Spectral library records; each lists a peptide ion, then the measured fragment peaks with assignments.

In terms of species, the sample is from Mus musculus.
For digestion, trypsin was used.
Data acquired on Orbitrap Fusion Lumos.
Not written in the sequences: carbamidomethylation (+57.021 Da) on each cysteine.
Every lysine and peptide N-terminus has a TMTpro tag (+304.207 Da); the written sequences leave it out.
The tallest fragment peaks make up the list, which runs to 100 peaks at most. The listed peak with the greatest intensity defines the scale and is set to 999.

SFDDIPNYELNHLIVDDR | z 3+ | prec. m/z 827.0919
101.07	78	?
102.06	203	immonium E
110.07	465	immonium H
112.09	48	immonium R-NH3
120.08	570	immonium F
136.08	267	immonium Y
141.07	64	?
147.10	78	?
156.08	62	?
158.09	102	y1-NH3+
159.08	68	?
159.09	115	?
167.08	80	?
171.08	85	?
173.13	65	?
175.12	590	y1+
187.15	130	?
188.10	52	?
197.13	67	?
198.09	168	?
201.12	68	?
212.10	228	?
213.09	125	?
215.14	84	?
216.10	195	?
221.13	57	?
223.16	55	?
230.17	172	?
231.10	76	?
244.09	63	?
246.16	110	?
251.15	94	?
254.15	52	?
270.11	119	?
273.12	68	y2-NH3+
290.15	394	y2+
305.22	198	tag ion
318.13	73	?
323.23	115	?
326.17	61	internal-DIP
331.13	61	?
344.69	75	?
345.15	87	?
363.17	76	?
365.19	103	internal-LNH
375.17	95	internal-PNY
388.29	101	?
392.25	79	b1+
402.21	56	?
418.30	85	?
451.32	151	?
459.23	53	?
463.30	76	?
487.30	450	?
491.30	308	?
496.25	47	?
500.75	121	?
504.22	99	?
509.75	359	?
510.24	132	?
518.76	376	?
538.35	76	?
552.29	81	?
552.79	91	?
576.38	50	?
602.33	216	?
605.34	336	?
617.32	124	y5+
654.35	107	b3+
706.39	228	?
730.42	211	y6+
731.37	398	?
742.44	133	?
768.37	57	?
769.37	999	b4+
821.42	636	precursor-NH3+++
830.43	339	?
831.45	59	?
854.46	65	a5+
867.48	77	y7+
868.46	50	?
882.46	421	b5+
931.49	739	?
935.46	373	?
981.50	146	y8+
992.50	100	?
1008.51	69	?
1018.49	237	?
1036.51	349	?
1044.58	438	?
1077.57	53	y9-NH3+
1094.58	128	y9+
1149.58	72	?
1173.62	161	?
1206.64	73	?
1274.66	73	?
1313.68	145	?
1331.68	331	?
1598.78	74	?
2128.65	48	?
Confidence: 99%

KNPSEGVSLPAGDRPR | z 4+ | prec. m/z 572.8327
102.06	60	immonium E
110.07	84	?
112.09	115	immonium R-NH3
141.10	99	internal-PA-CO
157.10	66	internal-GV
169.10	92	internal-PA
173.13	80	?
175.12	256	y1+
214.64	415	y3++
226.12	107	internal-PAG
230.17	234	?
244.13	56	internal-GVS
254.16	129	y2-H2O+
255.15	59	y2-NH3+
272.17	384	y2+
274.19	97	?
305.22	140	tag ion
339.88	70	?
341.15	123	internal-PAGD
355.27	71	?
369.27	117	b1++
371.16	94	internal-PSEG
376.20	126	y7-NH3++
384.71	741	y7++
386.25	80	?
388.29	117	?
411.25	145	y3-NH3+
412.29	69	?
426.29	646	b2++
428.27	485	y3+
441.26	76	y8++
442.23	58	?
484.77	59	y9++
497.25	106	internal-PAGDR
504.33	65	?
509.32	98	b4-H2O++
515.26	60	?
518.33	240	b4++
534.30	60	y10++
562.81	96	y11++
568.85	115	?
569.84	66	?
581.40	69	?
582.41	91	?
582.85	364	b5++
583.33	93	?
600.32	103	y5+
611.36	999	b6++
612.30	297	?
617.85	61	?
627.34	65	y12++
646.90	200	?
654.33	199	y6-NH3+
660.90	340	b7++
671.36	221	y6+
690.41	90	?
691.35	57	?
695.41	331	b8-H2O++
696.44	177	?
704.41	387	b8++
706.06	89	?
708.38	224	?
710.06	111	?
711.40	130	?
711.73	385	?
719.38	131	y14++
719.88	166	y14++ M+1
724.43	57	?
725.42	70	?
726.40	218	?
734.37	63	?
750.40	174	y7-H2O+
751.39	729	y7-NH3+
768.41	985	y7+
776.41	61	y15++
781.47	82	?
812.43	80	?
864.48	67	y8-NH3+
881.50	109	y8+
908.50	67	?
926.51	56	?
951.51	206	y9-NH3+
968.53	250	y9+
980.52	119	?
983.53	82	?
984.02	112	?
988.53	195	?
989.54	422	?
1065.59	86	?
1066.60	86	?
1067.59	94	y10+
1107.60	84	y11-NH3+
1124.63	100	y11+
1165.67	57	?
1234.69	65	?
1235.69	88	?
1236.66	69	?
1252.70	64	?
1253.69	78	?
1420.73	66	y14-NH3+
Confidence: 99%

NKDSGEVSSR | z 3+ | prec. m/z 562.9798
102.06	105	immonium E
110.07	121	?
112.09	89	immonium R-NH3
116.07	58	?
121.12	54	?
137.43	36	?
157.10	52	?
158.09	123	y1-NH3+
173.15	56	?
175.12	418	y1+
185.09	49	?
187.07	34	?
194.65	37	?
217.08	34	?
230.17	374	?
233.18	42	?
245.13	51	y2-NH3+
262.15	45	y2+
296.13	36	?
305.21	224	tag ion
323.23	50	?
332.16	82	y3-NH3+
349.19	82	y3+
367.83	37	?
388.29	187	?
403.22	35	?
419.26	66	b1+
426.29	38	b2++
431.77	33	?
448.26	237	y4+
450.31	36	?
451.32	210	?
483.80	74	b3++
492.35	47	?
502.33	56	?
520.35	208	?
555.83	75	b5++
577.30	45	y5+
580.37	110	?
606.35	67	?
620.35	243	b6++
621.79	40	?
634.32	86	y6+
664.21	38	?
669.87	49	b7++
695.40	51	?
703.34	90	y7-H2O+
704.42	42	?
721.19	70	?
721.35	999	y7+
729.39	75	?
754.89	65	?
757.41	124	?
757.90	155	?
763.40	204	?
765.91	404	?
766.41	690	?
810.48	61	?
811.48	87	?
836.38	86	y8+
969.57	52	?
1083.56	41	?
1085.56	70	?
1114.58	63	?
1285.63	57	?
1293.64	67	?
1301.65	97	?
1302.65	140	?
1339.64	43	?
1342.66	58	?
1346.70	58	?
1347.66	112	?
1348.63	50	?
1356.69	143	?
1357.68	144	?
1358.69	184	?
1359.67	219	?
1364.66	360	?
1373.77	44	?
1374.69	546	?
1376.70	731	?
1378.69	492	?
1388.68	74	?
1392.68	76	?
1402.71	113	?
1404.71	121	?
1406.70	100	?
Confidence: 90%

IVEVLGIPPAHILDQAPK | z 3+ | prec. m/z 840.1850
110.07	282	immonium H
110.08	47	?
115.26	41	?
120.08	123	?
136.08	85	?
195.11	40	internal-PP
215.14	39	?
223.16	53	?
230.17	367	?
233.18	64	?
243.14	63	?
266.15	112	internal-PPA
288.23	41	?
305.22	272	tag ion
323.23	61	?
375.22	114	?
388.29	158	?
390.30	69	a1+
403.21	176	internal-PPAH
411.17	50	?
418.30	202	b1+
429.19	88	?
451.32	999	y1+
488.30	71	y6++
491.22	56	?
516.30	83	internal-PPAHI
517.37	95	b2+
536.31	77	?
548.38	472	y2+
593.35	53	?
598.39	643	?
611.35	104	?
619.41	111	y3+
646.41	322	b3+
711.48	249	?
716.45	57	?
730.45	60	y4-NH3+
744.42	60	?
745.48	258	b4+
745.94	109	y11++
746.45	193	?
747.47	51	y4+
822.51	889	?
858.56	115	b5+
859.58	54	?
862.50	62	y5+
915.59	486	b6+
975.58	67	y6+
1000.68	67	a7+
1025.54	57	?
1028.67	231	b7+
Confidence: 99%